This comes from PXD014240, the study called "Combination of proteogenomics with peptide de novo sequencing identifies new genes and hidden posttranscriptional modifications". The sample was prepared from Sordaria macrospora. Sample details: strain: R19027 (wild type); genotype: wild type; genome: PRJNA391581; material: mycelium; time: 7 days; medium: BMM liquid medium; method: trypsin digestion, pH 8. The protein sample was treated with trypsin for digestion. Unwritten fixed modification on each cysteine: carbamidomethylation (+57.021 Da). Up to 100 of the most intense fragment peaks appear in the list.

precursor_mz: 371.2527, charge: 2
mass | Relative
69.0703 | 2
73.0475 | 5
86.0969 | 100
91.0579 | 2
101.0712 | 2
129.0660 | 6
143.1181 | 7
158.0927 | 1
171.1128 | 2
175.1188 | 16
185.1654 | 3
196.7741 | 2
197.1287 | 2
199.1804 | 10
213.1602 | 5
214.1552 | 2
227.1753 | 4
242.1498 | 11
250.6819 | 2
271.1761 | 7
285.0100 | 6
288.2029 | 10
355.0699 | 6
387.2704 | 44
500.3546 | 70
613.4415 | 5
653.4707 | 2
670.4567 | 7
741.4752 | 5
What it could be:
1) AGIIVLR, probability 95%
Modified residues: none
Precursor mass error: -0.0 ppm
Labelled peaks:
L/I immonium: 86.0969
y4: 500.3546
y3: 387.2704
y1: 175.1188
b3: 242.1498
internal-II-28: 199.1804
y2: 288.2029
internal-GI-28: 143.1181
y2-17: 271.1761
y6: 670.4567
b2: 129.0660
internal-IV: 213.1602
y5: 613.4415
internal-II: 227.1753
internal-IV-28: 185.1654
internal-GI: 171.1128
a2: 101.0712
y4^2: 250.6819
a3: 214.1552
y1-17: 158.0927